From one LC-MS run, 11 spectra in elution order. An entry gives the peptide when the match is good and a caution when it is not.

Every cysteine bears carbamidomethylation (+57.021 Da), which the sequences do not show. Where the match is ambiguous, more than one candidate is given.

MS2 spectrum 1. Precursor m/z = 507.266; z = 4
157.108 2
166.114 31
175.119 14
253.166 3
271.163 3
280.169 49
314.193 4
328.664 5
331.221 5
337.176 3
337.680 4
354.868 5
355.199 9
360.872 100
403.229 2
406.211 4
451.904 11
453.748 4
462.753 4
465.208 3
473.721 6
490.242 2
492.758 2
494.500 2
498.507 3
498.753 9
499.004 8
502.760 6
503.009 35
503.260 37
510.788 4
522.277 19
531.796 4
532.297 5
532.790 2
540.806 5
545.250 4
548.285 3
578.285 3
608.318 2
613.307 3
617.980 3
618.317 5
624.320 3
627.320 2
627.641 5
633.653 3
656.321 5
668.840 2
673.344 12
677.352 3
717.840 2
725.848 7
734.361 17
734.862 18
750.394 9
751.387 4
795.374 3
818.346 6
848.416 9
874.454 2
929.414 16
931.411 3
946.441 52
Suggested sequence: KLRCDSADLRHDIDRR
Confidence: 99%
Peak labels: y1 at 175.119, y2 at 331.221, y2^2+ at 166.114, y4^2+ at 280.169, y5^2+ at 337.680, y6^2+ at 406.211, y8^2+ at 540.806, y8^3+ at 360.872, y11^2+ at 677.352, y11^3+ at 451.904, y12^2+ at 734.862, y12^3+ at 490.242, b5 at 673.344, b5^2+ at 337.176, b8 at 946.441, b8^2+ at 473.721, b10^2+ at 608.318, b12^2+ at 734.361, b14^2+ at 848.416, b15^3+ at 617.980, y1-18 at 157.108, y2-17 at 314.193, y4-18^2+ at 271.163, y8-18^2+ at 531.796, y8-17^2+ at 532.297, y11-17^2+ at 668.840, b5-17 at 656.321, b5-17^2+ at 328.664, b8-17 at 929.414, b8-17^2+ at 465.208, b12-17^2+ at 725.848, p-18^4+ at 502.760, p-17^4+ at 503.009, int(DLRH) at 522.277, int(LRCD) at 545.250, p-17^4+ isotope at 503.260, b15^3+ isotope at 618.317

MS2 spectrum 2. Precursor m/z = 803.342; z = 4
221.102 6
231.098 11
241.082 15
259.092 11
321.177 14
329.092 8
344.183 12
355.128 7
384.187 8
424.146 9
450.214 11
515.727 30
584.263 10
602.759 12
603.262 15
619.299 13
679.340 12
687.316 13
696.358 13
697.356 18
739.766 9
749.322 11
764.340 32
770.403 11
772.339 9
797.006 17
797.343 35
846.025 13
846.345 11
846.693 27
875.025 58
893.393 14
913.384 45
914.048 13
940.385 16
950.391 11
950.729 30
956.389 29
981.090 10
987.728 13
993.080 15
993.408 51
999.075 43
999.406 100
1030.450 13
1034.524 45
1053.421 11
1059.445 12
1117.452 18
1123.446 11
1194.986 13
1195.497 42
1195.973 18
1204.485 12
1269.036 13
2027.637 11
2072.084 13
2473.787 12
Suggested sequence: TIEENSFGSQTHEAASNSDSSHEGQEESSK with an M+1 precursor
Confidence: 75%
Competing matches: TIEENSFGSQTHEAASN(deam)SDSSHEGQEESSK, 10%
Peak labels for the leading candidate: y3 at 321.177, y4 at 450.214, y7 at 764.340, y8 at 893.393, y9 at 1030.450, y9^2+ at 515.727, y11 at 1204.485, y11^2+ at 602.759, y23^2+ at 1194.986, y23^3+ at 797.006, y24^3+ at 846.025, y25^3+ at 875.025, y28^3+ at 999.075, b3 at 344.183, y19-18^2+ at 999.406, y11^2+ isotope at 603.262, y23^3+ isotope at 797.343, y23^2+ isotope at 1195.497

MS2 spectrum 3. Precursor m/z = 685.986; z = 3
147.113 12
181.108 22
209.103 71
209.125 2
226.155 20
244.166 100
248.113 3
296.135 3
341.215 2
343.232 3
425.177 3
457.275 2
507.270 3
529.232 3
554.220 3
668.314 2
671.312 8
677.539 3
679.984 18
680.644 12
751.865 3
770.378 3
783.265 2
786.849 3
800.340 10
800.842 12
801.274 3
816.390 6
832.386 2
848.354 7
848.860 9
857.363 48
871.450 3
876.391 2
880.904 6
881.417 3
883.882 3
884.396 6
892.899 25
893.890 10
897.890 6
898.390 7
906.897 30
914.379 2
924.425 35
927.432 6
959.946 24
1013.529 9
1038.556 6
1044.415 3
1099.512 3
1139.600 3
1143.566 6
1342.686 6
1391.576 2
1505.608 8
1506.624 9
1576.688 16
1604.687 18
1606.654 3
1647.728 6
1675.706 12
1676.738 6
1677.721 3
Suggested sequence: HASEECSLEAAREENVPK
Confidence: 99%
Peak labels: y1 at 147.113, y2 at 244.166, y3 at 343.232, y4 at 457.275, y7 at 871.450, y9 at 1013.529, y9^2+ at 507.270, y12 at 1342.686, y13^2+ at 751.865, y14^2+ at 816.390, y15^2+ at 880.904, y16^2+ at 924.425, y17^2+ at 959.946, b2 at 209.103, b3 at 296.135, b4 at 425.177, b5 at 554.220, b7 at 801.274, b8 at 914.379, b14^2+ at 800.340, b15^2+ at 857.363, b16^2+ at 906.897, y2-18 at 226.155, b7-18 at 783.265, b15-18^2+ at 848.354, b15-17^2+ at 848.860, b16-18^2+ at 897.890, b16-17^2+ at 898.390, a2 at 181.108, p-18^3+ at 679.984, int(REEN) at 529.232, b14^2+ isotope at 800.842

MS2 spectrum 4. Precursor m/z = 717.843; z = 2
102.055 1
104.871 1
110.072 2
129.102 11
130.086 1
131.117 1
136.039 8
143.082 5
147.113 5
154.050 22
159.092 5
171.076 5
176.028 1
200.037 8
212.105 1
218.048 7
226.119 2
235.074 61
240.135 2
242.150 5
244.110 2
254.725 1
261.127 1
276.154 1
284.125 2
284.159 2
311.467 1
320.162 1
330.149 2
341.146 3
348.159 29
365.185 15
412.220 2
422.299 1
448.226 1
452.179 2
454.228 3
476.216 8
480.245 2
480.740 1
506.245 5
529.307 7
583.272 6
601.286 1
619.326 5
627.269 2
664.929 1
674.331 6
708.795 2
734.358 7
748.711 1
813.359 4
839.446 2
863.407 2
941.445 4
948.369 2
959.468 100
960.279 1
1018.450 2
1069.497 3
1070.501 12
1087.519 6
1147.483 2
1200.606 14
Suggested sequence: SM(ox)LQPQDIETEK
Confidence: 99%
Peak labels: y1 at 147.113, y2 at 276.154, y4 at 506.245, y5 at 619.326, y6 at 734.358, y8 at 959.468, y8^2+ at 480.245, y9 at 1087.519, y10 at 1200.606, y11^2+ at 674.331, b2 at 235.074, b3 at 348.159, b4 at 476.216, y1-18 at 129.102, y1-17 at 130.086, y8-18 at 941.445, y9-18 at 1069.497, y9-17 at 1070.501, b2-64 at 171.076, b3-64 at 284.159, b3-18 at 330.149, b4-64 at 412.220, a3 at 320.162, int(QP) at 226.119, int(LQ) at 242.150, int(M(ox)L) at 261.127, int(PQD) at 341.146, int(PQDI) at 454.228, int(PQDIE) at 583.272, immonium E at 102.055

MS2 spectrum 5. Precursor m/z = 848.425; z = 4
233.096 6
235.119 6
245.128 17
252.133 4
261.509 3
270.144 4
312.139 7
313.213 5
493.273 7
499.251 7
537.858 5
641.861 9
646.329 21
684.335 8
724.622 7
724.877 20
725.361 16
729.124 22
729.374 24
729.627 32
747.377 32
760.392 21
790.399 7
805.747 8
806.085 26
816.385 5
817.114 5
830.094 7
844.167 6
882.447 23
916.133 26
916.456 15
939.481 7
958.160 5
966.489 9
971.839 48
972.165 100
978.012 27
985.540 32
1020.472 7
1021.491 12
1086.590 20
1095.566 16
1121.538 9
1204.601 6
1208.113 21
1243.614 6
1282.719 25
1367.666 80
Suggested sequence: MTPFPATSAAPEPHPSTSTAQPVTPKPTSQATR with an M+1 precursor
Confidence: 90%
Peak labels: y7 at 760.392, y9 at 985.540, y9^2+ at 493.273, y10 at 1086.590, y12 at 1282.719, y12^2+ at 641.861, y19^2+ at 978.012, y23^2+ at 1208.113, y23^3+ at 805.747, y28^3+ at 939.481, y29^3+ at 971.839, b2 at 233.096, b3-18 at 312.139, int(PAT-18) at 252.133, int(PAT) at 270.144, int(PATSAA) at 499.251, y23^3+ isotope at 806.085, y29^3+ isotope at 972.165

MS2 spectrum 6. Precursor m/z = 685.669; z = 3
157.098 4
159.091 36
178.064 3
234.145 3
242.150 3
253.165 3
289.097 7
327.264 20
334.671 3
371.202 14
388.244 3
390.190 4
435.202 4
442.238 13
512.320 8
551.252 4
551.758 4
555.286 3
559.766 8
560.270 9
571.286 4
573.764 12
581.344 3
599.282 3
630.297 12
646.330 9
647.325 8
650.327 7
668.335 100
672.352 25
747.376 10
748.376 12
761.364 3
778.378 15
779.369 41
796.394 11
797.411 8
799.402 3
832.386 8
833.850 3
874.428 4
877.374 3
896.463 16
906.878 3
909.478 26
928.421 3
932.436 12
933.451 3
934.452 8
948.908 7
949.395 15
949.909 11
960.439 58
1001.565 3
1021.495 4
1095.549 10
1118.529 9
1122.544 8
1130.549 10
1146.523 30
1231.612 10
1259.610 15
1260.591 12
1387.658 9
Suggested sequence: LRELCCQWLQPEAHSK
Confidence: 99%
Peak labels: y2 at 234.145, y3 at 371.202, y4 at 442.238, y5 at 571.286, y6 at 668.335, y6^2+ at 334.671, y7 at 796.394, y8 at 909.478, y9 at 1095.549, b4 at 512.320, b5 at 672.352, b6 at 832.386, b7 at 960.439, b8 at 1146.523, b8^2+ at 573.764, b9 at 1259.610, b9^2+ at 630.297, b10 at 1387.658, y6-18 at 650.327, y7-18 at 778.378, y7-17 at 779.369, y7-17^2+ at 390.190, b2-17 at 253.165, a8 at 1118.529, a9 at 1231.612, int(LQ) at 242.150, int(CQ) at 289.097, int(PEAH) at 435.202, immonium W at 159.091

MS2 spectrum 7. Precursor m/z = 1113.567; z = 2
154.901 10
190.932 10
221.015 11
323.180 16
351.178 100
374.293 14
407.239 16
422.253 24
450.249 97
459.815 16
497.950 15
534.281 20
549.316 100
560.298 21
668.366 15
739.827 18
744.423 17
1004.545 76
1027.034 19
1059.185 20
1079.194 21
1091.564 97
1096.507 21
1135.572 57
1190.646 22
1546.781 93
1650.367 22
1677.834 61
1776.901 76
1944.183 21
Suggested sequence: (carb)-LGHVVMGNNAVSPYQQVIEK
Confidence: 90%
Peak labels: y6 at 744.423, y8 at 1004.545, y10 at 1190.646, y14 at 1546.781, y15 at 1677.834, y16 at 1776.901, b3 at 351.178, b4 at 450.249, b5 at 549.316, b11 at 1135.572, a3 at 323.180, a4 at 422.253

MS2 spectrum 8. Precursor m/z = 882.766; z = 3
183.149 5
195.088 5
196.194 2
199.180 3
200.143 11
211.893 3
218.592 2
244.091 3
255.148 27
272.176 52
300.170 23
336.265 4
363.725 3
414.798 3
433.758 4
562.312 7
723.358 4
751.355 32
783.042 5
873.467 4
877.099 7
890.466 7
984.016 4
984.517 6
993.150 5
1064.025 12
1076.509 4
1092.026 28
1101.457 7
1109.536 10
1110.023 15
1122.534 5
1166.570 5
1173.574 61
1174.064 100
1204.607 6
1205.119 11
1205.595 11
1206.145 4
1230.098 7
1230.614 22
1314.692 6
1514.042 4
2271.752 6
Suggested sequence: WLYGCWFYRPN(deam)ETFHLATRK
Confidence: 90%
Peak labels: y11 at 1314.692, y15^2+ at 984.016, y16^2+ at 1064.025, y18^2+ at 1174.064, y19^2+ at 1230.614, b2 at 300.170, a2 at 272.176, p-17^3+ at 877.099, y15^2+ isotope at 984.517

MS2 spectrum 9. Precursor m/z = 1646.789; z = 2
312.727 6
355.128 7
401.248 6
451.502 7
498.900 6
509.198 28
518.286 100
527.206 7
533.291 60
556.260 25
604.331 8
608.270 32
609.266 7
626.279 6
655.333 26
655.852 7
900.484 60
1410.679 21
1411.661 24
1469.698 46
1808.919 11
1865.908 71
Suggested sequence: Q(deam)QDATVEPETEVVGPELPDDLEPQAAPTSTK
Confidence: 30%
Competing matches: QQDATVEPETEVVGPELPDDLEPQAAPTSTK with an M+1 precursor, 20%; QQ(deam)DATVEPETEVVGPELPDDLEPQAAPTSTK, 10%
Peak labels for the leading candidate: y5 at 533.291, y6 at 604.331, y9 at 900.484, y14 at 1469.698, y17 at 1808.919, y18 at 1865.908, b3-18 at 355.128, b5-18 at 527.206, b6-18 at 626.279, int(PETEV) at 556.260, int(PETEVV) at 655.333

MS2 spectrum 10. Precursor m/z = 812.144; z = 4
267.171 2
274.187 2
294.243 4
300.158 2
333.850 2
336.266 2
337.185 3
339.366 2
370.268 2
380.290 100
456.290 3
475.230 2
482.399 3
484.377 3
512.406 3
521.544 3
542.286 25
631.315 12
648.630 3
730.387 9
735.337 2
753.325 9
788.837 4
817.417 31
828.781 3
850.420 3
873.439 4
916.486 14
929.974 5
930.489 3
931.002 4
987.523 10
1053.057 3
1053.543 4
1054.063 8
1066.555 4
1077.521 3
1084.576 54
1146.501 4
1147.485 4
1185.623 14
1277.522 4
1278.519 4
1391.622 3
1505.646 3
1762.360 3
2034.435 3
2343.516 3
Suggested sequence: FSDNYYRAEMIDALANSVTPAVSVNNEVR
Confidence: 90%
Peak labels: y2 at 274.187, y5 at 631.315, y6 at 730.387, y7 at 817.417, y8 at 916.486, y9 at 987.523, y10 at 1084.576, y11 at 1185.623, b9 at 1146.501, b10 at 1277.522, b12 at 1505.646, b12^2+ at 753.325, b13^2+ at 788.837, y10-18 at 1066.555, int(IDA) at 300.158, b10 isotope at 1278.519

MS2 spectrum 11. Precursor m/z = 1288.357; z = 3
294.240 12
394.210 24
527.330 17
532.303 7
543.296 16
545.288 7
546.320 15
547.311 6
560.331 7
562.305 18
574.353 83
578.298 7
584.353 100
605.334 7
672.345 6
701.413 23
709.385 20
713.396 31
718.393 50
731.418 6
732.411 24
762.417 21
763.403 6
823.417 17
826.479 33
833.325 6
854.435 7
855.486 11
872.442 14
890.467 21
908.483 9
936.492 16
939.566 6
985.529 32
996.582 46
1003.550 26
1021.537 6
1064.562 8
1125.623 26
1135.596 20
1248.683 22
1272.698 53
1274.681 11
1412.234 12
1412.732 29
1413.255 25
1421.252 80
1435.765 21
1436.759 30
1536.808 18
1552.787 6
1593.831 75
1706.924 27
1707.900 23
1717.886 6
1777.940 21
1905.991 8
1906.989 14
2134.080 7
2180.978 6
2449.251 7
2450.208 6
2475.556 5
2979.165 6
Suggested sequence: YLSLQTTTLPPAQPAFNLQALGTYFEGLLEGPALAR with an M+1 precursor
Confidence: 90%
Peak labels: y5 at 527.330, y6 at 584.353, y7 at 713.396, y8 at 826.479, y9 at 939.566, y10 at 996.582, y11 at 1125.623, y12 at 1272.698, y13 at 1435.765, y13^2+ at 718.393, y14 at 1536.808, y15 at 1593.831, y16 at 1706.924, y17 at 1777.940, y18 at 1905.991, y27^2+ at 1421.252, b5 at 605.334, b8 at 908.483, y13-18^2+ at 709.385, y27-18^2+ at 1412.234, y27-17^2+ at 1412.732, b8-18 at 890.467, b9-18 at 1003.550, int(PPAQ) at 394.210, int(PAFNL) at 543.296, y13 isotope at 1436.759, y18 isotope at 1906.989

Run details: The specimen is from Homo sapiens. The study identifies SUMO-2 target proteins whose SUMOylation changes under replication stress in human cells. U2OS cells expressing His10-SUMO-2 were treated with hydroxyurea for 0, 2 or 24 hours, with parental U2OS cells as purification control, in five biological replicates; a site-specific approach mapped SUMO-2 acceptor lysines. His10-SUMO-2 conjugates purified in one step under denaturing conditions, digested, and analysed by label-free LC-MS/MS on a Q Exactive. Sample details: strain: U2OS; treatment: untreated; time: 0 h; extract: His10-SUMO-2 conjugate purification (denaturing). The digesting enzyme was trypsin. Fragmentation was done with HCD.